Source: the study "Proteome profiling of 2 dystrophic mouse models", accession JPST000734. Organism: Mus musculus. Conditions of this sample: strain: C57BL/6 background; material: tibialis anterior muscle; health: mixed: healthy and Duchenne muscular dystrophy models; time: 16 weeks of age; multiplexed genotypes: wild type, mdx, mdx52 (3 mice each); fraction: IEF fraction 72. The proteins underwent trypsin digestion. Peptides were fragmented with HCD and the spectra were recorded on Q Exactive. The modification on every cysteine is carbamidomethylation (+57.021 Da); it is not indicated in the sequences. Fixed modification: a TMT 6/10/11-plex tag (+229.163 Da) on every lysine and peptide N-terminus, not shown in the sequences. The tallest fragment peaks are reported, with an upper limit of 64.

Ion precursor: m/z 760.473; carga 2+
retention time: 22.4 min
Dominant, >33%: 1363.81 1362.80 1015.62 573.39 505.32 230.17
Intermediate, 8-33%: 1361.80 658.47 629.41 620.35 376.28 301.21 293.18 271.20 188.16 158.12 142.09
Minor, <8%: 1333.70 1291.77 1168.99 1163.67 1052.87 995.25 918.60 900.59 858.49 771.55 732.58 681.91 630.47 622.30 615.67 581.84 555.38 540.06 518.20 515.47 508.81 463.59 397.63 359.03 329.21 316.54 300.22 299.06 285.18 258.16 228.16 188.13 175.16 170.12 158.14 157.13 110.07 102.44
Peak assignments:
* 376.28 = y1 +K
* 505.32 = y2 +E
* 620.35 = y3 +D
* 301.21 = b1 +A
* 658.47 = b2 +K
* 771.55 = b3 +I
* 900.59 = b4 +E
* 1015.62 = b5 +D
* 630.47 = a2
* 230.17 = intact tag
Suggested sequence: AKIEDEK [near certain]
Mods: only the fixed ones
Elemental formula: C59[13C]12H121N12[15N]3O20
Theoretical neutral mass: 1518.9226 Da
Bond coverage: 6 of 6
From protein: Nucleosome assembly protein 1-like 1 (Nap1l1, P28656)
Protein positions: 150-156